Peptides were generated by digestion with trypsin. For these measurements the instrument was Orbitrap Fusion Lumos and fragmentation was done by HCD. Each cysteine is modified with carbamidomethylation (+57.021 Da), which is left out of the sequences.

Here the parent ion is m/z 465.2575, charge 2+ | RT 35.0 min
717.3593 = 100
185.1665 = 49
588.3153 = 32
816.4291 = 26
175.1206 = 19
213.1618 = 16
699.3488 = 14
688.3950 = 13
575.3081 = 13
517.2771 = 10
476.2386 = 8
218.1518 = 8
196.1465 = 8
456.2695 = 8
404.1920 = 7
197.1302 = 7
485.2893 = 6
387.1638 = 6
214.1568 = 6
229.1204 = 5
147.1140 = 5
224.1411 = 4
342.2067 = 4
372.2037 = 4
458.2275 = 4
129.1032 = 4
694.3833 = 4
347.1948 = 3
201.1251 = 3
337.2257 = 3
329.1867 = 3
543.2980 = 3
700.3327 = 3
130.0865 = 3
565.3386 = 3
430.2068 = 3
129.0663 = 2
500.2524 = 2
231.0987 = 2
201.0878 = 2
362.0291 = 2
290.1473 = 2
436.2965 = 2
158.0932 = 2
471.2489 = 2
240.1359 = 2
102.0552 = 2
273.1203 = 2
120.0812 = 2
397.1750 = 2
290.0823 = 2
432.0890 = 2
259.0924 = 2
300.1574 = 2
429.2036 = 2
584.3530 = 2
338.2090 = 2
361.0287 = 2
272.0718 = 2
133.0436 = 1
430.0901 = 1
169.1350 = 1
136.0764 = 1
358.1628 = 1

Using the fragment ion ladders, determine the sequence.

From precursor m/z 465.2575 and charge 2+, the neutral mass comes to 928.500 Da.

y series, C-terminal residue first, counted from water plus a proton (19.018):
y1 175.1206: +156.1028 = R
y2 290.1473: +115.0267 = D
y3 404.1920: +114.0447 = N
y4 517.2771: +113.0851 = L/I
y5 588.3153: +71.0382 = A
y6 717.3593: +129.0440 = E
y7 816.4291: +99.0698 = V
What remains between the final y ion and the whole peptide (MH+)? 113.08 = L/I

Here is the b series, read from the N-terminus and starting from a proton (1.007):
b2 213.1618: +212.1545 = a gap that fits L/I + V (order open)
b3 342.2067: +129.0449 = E

Match: IVEALNDR, calculated mass 928.498 Da. Caveat: nothing in these steps tells L from I.

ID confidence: 0.90
Annotated peaks: 102.0552 = imm(E); 158.0932 = y1-NH3; 175.1206 = y1; 185.1665 = a2; 201.0878 = internal-EA; 201.1251 = internal-VE-CO; 213.1618 = b2; 229.1204 = internal-VE; 273.1203 = y2-NH3; 290.1473 = y2; 300.1574 = internal-VEA; 342.2067 = b3; 387.1638 = y3-NH3; 404.1920 = y3; 500.2524 = y4-NH3; 517.2771 = y4; 588.3153 = y5; 699.3488 = y6-H2O; 700.3327 = y6-NH3; 717.3593 = y6; 816.4291 = y7